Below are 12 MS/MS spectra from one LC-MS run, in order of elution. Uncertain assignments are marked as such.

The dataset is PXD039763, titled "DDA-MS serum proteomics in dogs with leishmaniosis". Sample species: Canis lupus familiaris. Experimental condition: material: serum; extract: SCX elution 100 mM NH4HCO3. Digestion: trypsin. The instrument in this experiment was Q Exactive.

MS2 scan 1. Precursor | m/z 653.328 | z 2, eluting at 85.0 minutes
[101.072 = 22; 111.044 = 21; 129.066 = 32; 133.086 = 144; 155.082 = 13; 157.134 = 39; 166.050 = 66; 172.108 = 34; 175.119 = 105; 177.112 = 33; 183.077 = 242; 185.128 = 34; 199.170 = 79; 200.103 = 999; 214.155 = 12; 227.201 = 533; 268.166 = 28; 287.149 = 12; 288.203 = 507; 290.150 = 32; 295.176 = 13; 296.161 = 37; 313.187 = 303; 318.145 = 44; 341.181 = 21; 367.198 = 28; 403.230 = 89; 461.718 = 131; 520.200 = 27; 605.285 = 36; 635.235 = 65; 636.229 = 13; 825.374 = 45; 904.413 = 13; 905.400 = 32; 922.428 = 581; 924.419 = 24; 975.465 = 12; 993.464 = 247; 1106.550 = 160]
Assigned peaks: 101.072 immonium Q, 157.134 internal-LA-CO, 172.108 a2+, 175.119 y1+, 183.077 b2-NH3+, 185.128 internal-LA, 200.103 b2+, 288.203 y2+, 295.176 b3-H2O+, 296.161 b3-NH3+, 313.187 b3+, 367.198 b4-NH3+, 403.230 y3+, 461.718 y7++, 635.235 internal-PYSD(cam)D, 825.374 y6+, 904.413 y7-H2O+, 905.400 y7-NH3+, 922.428 y7+, 993.464 y8+, 1106.550 y9+
Putative peptide: AQLAPYSD(cam)DLR
Confidence: low
Other candidates: none close

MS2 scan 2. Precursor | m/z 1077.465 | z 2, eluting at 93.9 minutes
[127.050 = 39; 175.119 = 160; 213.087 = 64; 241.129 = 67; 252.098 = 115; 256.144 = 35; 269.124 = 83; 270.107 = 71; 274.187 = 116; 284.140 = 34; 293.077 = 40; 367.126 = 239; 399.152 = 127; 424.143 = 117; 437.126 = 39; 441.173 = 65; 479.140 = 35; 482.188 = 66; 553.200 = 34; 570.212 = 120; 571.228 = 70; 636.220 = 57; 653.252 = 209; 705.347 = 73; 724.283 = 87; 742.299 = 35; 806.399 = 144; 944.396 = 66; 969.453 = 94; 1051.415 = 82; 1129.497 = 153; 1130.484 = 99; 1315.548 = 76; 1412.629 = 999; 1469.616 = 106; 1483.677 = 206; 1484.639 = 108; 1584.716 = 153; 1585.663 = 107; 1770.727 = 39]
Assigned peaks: 175.119 y1+, 213.087 internal-PD, 241.129 a2+, 252.098 b2-NH3+, 256.144 internal-PW-CO, 269.124 b2+, 270.107 internal-PDG, 274.187 y2+, 284.140 internal-PW, 367.126 b3-NH3+, 399.152 internal-PDGE, 424.143 b4-NH3+, 441.173 b4+, 570.212 b5+, 653.252 b6-H2O+, 705.347 y6+, 724.283 b7-H2O+, 742.299 b7+, 806.399 y7+, 969.453 y8+, 1129.497 y9+, 1315.548 y10+, 1412.629 y11+, 1483.677 y12+, 1584.716 y13+
Putative peptide: (cam)-NPDGETAPWC(cam)YTTNSEVR
Confidence: low
Other candidates: none close

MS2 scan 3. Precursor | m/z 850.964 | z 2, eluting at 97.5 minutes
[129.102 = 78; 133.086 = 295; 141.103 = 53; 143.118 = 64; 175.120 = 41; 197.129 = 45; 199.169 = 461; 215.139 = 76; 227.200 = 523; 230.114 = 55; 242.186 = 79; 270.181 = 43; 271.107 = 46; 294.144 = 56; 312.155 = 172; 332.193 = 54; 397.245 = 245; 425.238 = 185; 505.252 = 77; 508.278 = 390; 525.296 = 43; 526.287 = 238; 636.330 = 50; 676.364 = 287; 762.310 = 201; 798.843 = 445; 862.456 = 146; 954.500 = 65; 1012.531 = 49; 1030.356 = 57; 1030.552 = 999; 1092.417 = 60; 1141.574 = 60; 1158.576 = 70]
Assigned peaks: 129.102 y1-H2O+, 312.155 b3-NH3+, 332.193 y3+, 425.238 b4-NH3+, 525.296 b5-H2O+, 526.287 b5-NH3+, 676.364 y7+, 862.456 y9+, 1012.531 y11-H2O+, 1030.552 y11+, 1141.574 y12-NH3+
Putative peptide: QSLLTQPASVSGSLGQK
Confidence: fairly high
Other candidates: none close

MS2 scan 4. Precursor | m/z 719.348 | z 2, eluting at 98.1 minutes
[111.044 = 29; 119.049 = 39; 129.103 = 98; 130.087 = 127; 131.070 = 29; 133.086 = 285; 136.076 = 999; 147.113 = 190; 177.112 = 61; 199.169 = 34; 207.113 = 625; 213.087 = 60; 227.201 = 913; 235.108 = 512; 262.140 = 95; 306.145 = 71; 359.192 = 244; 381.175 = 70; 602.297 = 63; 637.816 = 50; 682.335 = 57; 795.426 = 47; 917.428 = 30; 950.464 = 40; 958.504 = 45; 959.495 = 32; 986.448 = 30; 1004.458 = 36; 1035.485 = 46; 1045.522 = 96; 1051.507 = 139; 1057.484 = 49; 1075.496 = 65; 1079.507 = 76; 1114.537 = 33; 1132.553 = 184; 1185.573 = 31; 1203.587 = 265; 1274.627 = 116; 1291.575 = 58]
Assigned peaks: -
Putative peptide: not identified

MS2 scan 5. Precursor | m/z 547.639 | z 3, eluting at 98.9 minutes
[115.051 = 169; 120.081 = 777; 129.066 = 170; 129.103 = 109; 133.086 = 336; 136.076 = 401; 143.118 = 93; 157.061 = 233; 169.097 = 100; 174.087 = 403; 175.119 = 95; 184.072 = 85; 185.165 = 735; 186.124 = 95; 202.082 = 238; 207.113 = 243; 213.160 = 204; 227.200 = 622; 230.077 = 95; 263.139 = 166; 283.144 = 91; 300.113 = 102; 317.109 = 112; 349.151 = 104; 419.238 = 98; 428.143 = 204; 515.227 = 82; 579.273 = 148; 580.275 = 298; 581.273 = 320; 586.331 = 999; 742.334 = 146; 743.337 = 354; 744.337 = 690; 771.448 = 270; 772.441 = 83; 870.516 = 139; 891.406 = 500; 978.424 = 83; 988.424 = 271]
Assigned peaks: 175.119 y1+, 184.072 internal-SGG-H2O, 185.165 a2+, 202.082 internal-SGG, 213.160 b2+, 230.077 internal-GGD, 317.109 internal-SGGD, 586.331 y6+, 771.448 y7+, 870.516 y8+
Putative peptide: LVESGGDLVK(cam)PGGSLR
Confidence: low
Other candidates: none close

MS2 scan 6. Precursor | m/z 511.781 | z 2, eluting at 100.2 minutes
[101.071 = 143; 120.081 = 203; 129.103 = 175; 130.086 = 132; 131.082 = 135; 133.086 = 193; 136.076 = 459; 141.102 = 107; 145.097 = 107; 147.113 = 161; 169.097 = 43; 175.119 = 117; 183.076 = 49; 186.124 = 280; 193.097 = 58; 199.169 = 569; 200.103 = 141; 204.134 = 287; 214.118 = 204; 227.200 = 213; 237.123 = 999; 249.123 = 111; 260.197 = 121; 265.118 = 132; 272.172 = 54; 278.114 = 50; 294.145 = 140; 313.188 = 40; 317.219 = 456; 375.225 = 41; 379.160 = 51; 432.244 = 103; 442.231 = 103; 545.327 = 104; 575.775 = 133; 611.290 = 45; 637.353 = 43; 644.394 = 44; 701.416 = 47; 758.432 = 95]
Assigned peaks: 129.103 y1-H2O+, 130.086 y1-NH3+, 136.076 immonium Y, 147.113 y1+, 237.123 a2+, 260.197 y2+, 265.118 b2+, 379.160 b3+, 432.244 y3+, 545.327 y4+, 644.394 y5+, 758.432 y6+
Putative peptide: TYNVLD(cam)LK
Confidence: medium
Other candidates: none close

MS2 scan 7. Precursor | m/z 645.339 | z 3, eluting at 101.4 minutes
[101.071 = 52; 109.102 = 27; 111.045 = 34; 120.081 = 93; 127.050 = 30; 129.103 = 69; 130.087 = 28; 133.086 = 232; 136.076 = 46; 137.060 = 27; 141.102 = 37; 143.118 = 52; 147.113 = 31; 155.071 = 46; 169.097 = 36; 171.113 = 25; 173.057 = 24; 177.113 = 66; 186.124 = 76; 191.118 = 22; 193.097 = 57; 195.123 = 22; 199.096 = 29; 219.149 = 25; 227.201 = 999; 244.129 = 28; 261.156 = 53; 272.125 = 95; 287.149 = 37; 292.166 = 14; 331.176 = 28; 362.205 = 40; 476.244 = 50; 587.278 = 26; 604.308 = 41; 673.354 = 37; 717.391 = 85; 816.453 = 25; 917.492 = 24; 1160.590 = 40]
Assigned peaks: 101.071 immonium Q, 120.081 immonium F, 129.103 y1-H2O+, 130.087 y1-NH3+, 147.113 y1+, 173.057 b2+, 186.124 y2-H2O+, 244.129 a3+, 261.156 y3+, 272.125 b3+, 362.205 y4+, 476.244 y5+, 587.278 y6-NH3+, 604.308 y6+, 673.354 y12++, 717.391 y7+, 816.453 y8+, 917.492 y9+, 1160.590 y11+
Putative peptide: GDVAFVK(cam)DQTVLQNTGGK
Confidence: medium
Other candidates: GDVAFVKD(cam)QTVLQNTGGK, very low
Positional isomers that this scan does not fully resolve.

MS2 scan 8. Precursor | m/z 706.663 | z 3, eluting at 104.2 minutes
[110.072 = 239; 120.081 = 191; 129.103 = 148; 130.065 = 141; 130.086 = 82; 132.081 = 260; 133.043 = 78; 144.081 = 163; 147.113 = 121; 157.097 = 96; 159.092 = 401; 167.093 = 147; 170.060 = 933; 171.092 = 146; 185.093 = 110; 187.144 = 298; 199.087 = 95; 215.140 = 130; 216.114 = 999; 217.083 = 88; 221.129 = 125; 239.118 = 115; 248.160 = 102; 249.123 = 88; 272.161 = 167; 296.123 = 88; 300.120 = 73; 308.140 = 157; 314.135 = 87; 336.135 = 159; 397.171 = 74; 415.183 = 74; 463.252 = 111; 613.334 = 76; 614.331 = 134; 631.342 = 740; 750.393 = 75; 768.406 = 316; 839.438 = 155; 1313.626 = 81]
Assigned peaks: 110.072 immonium H, 120.081 immonium F, 129.103 y1-H2O+, 130.086 y1-NH3+, 133.043 immonium C(cam), 147.113 y1+, 157.097 internal-PS-CO, 159.092 immonium W, 185.093 internal-PS, 216.114 a1+, 217.083 internal-SE, 221.129 internal-TF-CO, 248.160 y2+, 249.123 internal-TF, 296.123 internal-PSE-H2O, 314.135 internal-PSE, 415.183 internal-PSET, 463.252 y4+, 613.334 y6-H2O+, 631.342 y6+, 750.393 y7-H2O+, 768.406 y7+, 839.438 y8+, 1313.626 y12+
Putative peptide: (cam)-WPSETFTC(cam)NVAHPATNTK
Confidence: very low
Other candidates: WPSE(cam)TFTC(cam)NVAHPATNTK, very low
Positional isomers that this scan does not fully resolve.

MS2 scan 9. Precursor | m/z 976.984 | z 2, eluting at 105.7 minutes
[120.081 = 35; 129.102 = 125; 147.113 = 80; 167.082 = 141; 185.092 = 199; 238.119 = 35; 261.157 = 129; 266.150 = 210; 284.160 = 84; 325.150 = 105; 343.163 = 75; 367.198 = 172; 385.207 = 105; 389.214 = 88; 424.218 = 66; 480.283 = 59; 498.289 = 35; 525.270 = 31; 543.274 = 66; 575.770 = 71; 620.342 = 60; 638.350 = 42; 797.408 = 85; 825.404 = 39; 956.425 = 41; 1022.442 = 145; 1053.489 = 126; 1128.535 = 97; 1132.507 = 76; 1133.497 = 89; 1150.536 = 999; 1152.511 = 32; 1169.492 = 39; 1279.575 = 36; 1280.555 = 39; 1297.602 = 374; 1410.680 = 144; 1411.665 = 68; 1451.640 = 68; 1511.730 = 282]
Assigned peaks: 120.081 immonium F, 129.102 y1-H2O+, 147.113 y1+, 167.082 internal-SP-H2O, 185.092 internal-SP, 238.119 b3-H2O+, 261.157 y2+, 266.150 internal-PSV-H2O, 284.160 internal-PSV, 325.150 b4-H2O+, 343.163 b4+, 385.207 internal-PSVT, 389.214 y4+, 424.218 b5-H2O+, 498.289 internal-PSVTL, 525.270 b6-H2O+, 543.274 b6+, 575.770 y11++, 638.350 b7-H2O+, 797.408 y15-NH3++, 956.425 y9+, 1053.489 y10+, 1132.507 y11-H2O+, 1133.497 y11-NH3+, 1150.536 y11+, 1279.575 y12-H2O+, 1280.555 y12-NH3+, 1297.602 y12+, 1410.680 y13+, 1451.640 b14+, 1511.730 y14+
Putative peptide: ASPSVTLFPPSSEELGANK plus a sodium ion in place of a proton (+21.982 Da), site not determined
Confidence: fairly high
Other candidates: none close

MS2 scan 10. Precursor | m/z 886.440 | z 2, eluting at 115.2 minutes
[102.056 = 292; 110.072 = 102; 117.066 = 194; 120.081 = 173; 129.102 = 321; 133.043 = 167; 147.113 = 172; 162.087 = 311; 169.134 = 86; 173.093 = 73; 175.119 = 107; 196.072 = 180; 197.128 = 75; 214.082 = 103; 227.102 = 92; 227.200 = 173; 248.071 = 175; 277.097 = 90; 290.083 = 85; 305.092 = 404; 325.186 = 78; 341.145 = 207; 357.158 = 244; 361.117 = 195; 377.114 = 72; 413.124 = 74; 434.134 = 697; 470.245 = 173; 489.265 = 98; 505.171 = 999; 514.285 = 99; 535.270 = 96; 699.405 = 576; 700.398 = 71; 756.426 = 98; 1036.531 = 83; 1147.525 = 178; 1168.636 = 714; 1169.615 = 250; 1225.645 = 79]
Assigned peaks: 102.056 immonium E, 117.066 a1+, 129.102 y1-H2O+, 133.043 immonium C(cam), 147.113 y1+, 169.134 internal-VP-CO, 197.128 internal-VP, 277.097 a2+, 290.083 internal-C(cam)E, 305.092 b2+, 325.186 internal-PLN, 357.158 internal-PVC(cam), 361.117 internal-C(cam)EA, 434.134 b3+, 470.245 internal-PVC(cam)L, 489.265 y4+, 505.171 b4+, 699.405 y6+, 1168.636 y10+
Putative peptide: (cam)-SC(cam)EAVPVC(cam)LPLNLDK
Confidence: medium
Other candidates: SC(cam)E(cam)AVPVC(cam)LPLNLDK, very low
Positional isomers that this scan does not fully resolve.

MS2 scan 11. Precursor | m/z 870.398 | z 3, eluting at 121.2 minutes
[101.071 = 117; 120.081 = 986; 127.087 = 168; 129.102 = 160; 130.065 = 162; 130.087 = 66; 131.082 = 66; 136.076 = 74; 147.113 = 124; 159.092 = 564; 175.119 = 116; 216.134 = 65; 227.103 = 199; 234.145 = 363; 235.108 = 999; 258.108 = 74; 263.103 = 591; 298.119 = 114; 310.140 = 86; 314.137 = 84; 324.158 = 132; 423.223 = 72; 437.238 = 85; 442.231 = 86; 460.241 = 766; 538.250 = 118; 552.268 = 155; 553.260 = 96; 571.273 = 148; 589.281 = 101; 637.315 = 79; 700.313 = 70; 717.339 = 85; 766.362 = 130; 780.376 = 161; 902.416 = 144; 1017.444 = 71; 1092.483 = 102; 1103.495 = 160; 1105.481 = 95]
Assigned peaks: 101.071 immonium Q, 120.081 immonium F, 129.102 y1-H2O+, 130.087 y1-NH3+, 147.113 y1+, 159.092 immonium W, 216.134 y2-H2O+, 227.103 internal-PE, 234.145 y2+, 235.108 a2+, 258.108 internal-QE, 263.103 b2+, 314.137 internal-PES, 324.158 internal-PPE, 437.238 internal-PPEI, 442.231 y4-H2O+, 460.241 y4+, 552.268 internal-PPEID, 571.273 y5-H2O+, 589.281 y5+, 700.313 y6-NH3+, 717.339 y6+, 902.416 y8+, 1103.495 y10+
Putative peptide: DFFPPEIDVEWQSNGQQEPESK picked at isotope +3
Confidence: fairly high
Other candidates: none close

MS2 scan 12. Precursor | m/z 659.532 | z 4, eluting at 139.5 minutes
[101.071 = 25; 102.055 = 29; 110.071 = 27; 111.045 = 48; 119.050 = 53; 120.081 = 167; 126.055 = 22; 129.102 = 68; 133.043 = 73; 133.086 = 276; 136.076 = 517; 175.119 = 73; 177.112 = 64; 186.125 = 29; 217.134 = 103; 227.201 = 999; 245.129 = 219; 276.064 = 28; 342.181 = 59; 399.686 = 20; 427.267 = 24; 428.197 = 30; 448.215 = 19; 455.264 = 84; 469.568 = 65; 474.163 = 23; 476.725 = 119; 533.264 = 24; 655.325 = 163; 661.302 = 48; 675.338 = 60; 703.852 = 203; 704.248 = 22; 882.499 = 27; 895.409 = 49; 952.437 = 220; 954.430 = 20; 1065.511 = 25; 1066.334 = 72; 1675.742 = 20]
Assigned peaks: 102.055 immonium E, 110.071 immonium H, 120.081 immonium F, 133.043 immonium C(cam), 136.076 immonium Y, 175.119 y1+, 217.134 internal-PF-CO, 245.129 internal-PF, 276.064 internal-C(cam)D, 342.181 internal-PPF, 428.197 y6++, 455.264 internal-PPFL, 469.568 y11+++, 474.163 internal-PTC(cam)D, 476.725 y7++, 533.264 y8++, 655.325 y10++, 661.302 y5+, 703.852 y11++, 704.248 b6+, 952.437 y7+, 1065.511 y8+, 1066.334 b9+
Putative peptide: TPTC(cam)DESC(cam)DYPPFLPH(cam)GYHER
Confidence: very low
Other candidates: TPTC(cam)DESC(cam)DYPPFLPHGYH(cam)ER, very low
Positional isomers that this scan does not fully resolve.